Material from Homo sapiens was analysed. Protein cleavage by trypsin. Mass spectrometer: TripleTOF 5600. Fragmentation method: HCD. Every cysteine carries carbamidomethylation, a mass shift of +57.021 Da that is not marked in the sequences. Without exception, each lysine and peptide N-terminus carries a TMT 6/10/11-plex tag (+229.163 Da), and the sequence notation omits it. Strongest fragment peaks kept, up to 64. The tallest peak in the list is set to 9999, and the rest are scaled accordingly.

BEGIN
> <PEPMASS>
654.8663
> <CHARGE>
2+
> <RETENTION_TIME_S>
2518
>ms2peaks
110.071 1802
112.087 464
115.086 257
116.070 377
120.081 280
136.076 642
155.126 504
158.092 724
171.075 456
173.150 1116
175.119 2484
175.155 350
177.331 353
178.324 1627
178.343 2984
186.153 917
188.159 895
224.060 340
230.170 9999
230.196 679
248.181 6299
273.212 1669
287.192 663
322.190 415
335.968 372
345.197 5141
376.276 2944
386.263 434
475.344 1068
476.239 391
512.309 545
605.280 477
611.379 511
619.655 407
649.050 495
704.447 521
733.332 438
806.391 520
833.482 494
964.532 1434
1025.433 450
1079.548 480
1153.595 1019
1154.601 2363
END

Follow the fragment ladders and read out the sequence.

The precursor appears at m/z 654.8663 with charge 2+; its neutral mass is 1307.718 Da.

y-ion ladder, read starting at the C-terminus, from H2O plus a proton (19.018):
y1 376.276: +357.258 = K(+229.16)
y2 475.344: +99.068 = V
y4 704.447: +229.103 = a gap that fits Q + T (order open)
y5 833.482: +129.035 = E
y6 964.532: +131.050 = M
Interval from the last y ion to the full peptide (MH+): 344.19 = a gap consistent with D, after taking off the terminal +229.16

b series, N-terminal end first, starting from the mass of a proton (1.007):
b1 345.197: +344.190 = a gap consistent with D, after taking off the terminal +229.16
b2 476.239: +131.042 = M
b3 605.280: +129.041 = E
b4 733.332: +128.052 = Q
Final b -> MH+ less water: 557.38 = an unassigned stretch

Across the two ladders, b 733.332 to the complement of y 475.344: 101.06 = T

Reading, N- to C-terminus: <344.190>MEQTVK (unresolved stretches are given as masses).

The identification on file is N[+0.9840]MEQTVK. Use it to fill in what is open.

344.190 = [+229.1629]-N[+0.9840] (calculated 344.190)
Peptide mass: 1307.716 Da (calculated).

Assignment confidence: 99%
Fragment annotation:
- cleaved tag, 230.170
- b1, 345.197
- y1, 376.276
- y2, 475.344
- b2, 476.239
- b3, 605.280
- y4, 704.447
- b4, 733.332
- y5, 833.482
- y6, 964.532